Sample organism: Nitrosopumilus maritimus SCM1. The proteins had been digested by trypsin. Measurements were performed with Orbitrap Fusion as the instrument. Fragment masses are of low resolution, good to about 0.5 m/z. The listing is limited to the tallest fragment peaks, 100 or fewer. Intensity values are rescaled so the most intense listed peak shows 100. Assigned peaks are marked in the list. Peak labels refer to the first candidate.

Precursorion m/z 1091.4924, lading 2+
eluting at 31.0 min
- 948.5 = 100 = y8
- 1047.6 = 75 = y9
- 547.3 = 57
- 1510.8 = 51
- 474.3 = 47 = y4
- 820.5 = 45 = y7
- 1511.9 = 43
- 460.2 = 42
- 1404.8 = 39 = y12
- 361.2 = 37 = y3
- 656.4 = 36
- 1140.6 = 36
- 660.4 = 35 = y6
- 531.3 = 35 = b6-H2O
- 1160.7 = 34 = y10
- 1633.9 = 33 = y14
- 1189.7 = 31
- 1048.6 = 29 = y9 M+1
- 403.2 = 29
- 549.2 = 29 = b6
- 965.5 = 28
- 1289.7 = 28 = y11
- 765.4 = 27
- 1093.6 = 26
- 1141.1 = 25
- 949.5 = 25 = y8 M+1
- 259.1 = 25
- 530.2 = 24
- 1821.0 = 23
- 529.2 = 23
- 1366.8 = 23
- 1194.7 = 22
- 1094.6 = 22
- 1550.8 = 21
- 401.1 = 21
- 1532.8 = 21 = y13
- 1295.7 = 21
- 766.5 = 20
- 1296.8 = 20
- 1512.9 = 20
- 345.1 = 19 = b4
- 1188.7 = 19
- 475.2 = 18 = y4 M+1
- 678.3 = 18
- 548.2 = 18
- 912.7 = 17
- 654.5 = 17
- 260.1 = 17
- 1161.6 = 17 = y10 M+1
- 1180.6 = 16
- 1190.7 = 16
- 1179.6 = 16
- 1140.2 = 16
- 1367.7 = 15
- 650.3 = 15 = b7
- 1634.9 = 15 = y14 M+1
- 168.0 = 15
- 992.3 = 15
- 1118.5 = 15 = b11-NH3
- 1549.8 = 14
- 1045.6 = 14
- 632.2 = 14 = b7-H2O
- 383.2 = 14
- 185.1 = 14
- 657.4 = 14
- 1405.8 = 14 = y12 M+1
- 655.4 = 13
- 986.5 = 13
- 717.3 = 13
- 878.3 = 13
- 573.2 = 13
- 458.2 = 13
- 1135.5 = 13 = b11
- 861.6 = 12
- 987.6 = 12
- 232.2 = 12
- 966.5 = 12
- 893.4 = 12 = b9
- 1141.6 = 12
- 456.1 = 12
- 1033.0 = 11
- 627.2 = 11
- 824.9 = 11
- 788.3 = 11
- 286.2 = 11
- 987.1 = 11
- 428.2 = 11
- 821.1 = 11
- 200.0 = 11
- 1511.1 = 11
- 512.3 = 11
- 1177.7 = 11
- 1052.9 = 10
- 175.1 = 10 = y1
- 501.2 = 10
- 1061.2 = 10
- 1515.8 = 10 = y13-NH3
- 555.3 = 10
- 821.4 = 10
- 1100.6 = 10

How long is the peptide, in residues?
It has 20 residues.

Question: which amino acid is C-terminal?
R (arginine).

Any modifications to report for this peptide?
Yes. The peptide carries the following: carbamidomethylation on C14.

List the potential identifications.
GGDDGFTQDEIVQC[Carbamidomethyl]GEISVR [secure]